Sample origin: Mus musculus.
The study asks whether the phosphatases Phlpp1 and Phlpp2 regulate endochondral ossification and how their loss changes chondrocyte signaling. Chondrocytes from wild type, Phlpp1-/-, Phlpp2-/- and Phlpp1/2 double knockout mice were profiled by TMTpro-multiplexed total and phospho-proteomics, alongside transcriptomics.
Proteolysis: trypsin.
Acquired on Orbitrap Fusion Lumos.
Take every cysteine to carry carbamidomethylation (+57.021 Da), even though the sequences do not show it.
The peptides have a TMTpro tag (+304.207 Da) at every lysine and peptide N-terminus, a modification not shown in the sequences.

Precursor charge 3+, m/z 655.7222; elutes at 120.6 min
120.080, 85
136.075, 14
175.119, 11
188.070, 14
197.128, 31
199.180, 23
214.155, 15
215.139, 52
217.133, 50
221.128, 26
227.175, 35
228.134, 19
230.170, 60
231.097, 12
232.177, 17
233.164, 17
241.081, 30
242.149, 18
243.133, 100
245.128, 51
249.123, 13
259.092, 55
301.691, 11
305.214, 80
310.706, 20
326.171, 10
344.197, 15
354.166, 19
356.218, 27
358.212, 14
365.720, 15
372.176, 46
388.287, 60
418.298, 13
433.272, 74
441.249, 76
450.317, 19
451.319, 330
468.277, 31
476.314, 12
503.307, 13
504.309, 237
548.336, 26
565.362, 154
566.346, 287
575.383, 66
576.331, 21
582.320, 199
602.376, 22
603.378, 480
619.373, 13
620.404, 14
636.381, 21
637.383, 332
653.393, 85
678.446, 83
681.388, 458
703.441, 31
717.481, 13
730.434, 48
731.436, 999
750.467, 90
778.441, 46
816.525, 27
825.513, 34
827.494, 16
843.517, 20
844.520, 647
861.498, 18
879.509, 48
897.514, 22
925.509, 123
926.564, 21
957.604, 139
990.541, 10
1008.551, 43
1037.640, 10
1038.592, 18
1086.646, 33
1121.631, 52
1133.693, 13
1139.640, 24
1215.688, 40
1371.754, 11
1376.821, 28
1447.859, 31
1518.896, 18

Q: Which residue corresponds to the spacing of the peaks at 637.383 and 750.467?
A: That is a gap of 113.084, so it matches leucine or isoleucine (L/I) (residue mass 113.084).

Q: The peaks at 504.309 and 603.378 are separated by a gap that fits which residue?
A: Here the gap is 99.069, a match for valine (V) with its residue mass of 99.068.

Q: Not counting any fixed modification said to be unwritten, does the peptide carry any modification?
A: None.

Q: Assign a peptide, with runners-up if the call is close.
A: QAVQILEELADK [99%]

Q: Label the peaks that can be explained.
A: 199.180 is int. IL-CO | 214.155 is int. QI-CO | 215.139 is int. LE-CO | 227.175 is int. IL | 228.134 is int. VQ | 231.097 is int. EE-CO | 241.081 is int. EE-H2O | 242.149 is int. QI | 243.133 is int. LE | 259.092 is int. EE | 305.214 is intact tag | 354.166 is int. LEE-H2O | 356.218 is int. ILE | 372.176 is int. LEE | 433.272 is b1 | 451.319 is y1 | 476.314 is a2 | 504.309 is b2 | 548.336 is y2-H2O | 566.346 is y2 | 575.383 is a3 | 603.378 is b3 | 619.373 is y3-H2O | 637.383 is y3 | 703.441 is a4 | 731.436 is b4 | 750.467 is y4 | 816.525 is a5 | 827.494 is b5-NH3 | 844.520 is b5 | 861.498 is y5-H2O | 879.509 is y5 | 957.604 is b6 | 990.541 is y6-H2O | 1008.551 is y6 | 1086.646 is b7 | 1121.631 is y7 | 1215.688 is b8

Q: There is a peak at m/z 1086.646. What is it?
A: At m/z 1086.646 the ion is b7, which denotes the first 7 residues (QAVQILE), charge 1+.

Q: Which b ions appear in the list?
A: b1, b2, b3, b4, b5, b6, b7 and b8.

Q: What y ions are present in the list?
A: y1, y2, y3, y4, y5, y6 and y7.

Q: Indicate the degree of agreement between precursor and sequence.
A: The theoretical m/z is 655.7219, which gives an error of +0.4 ppm.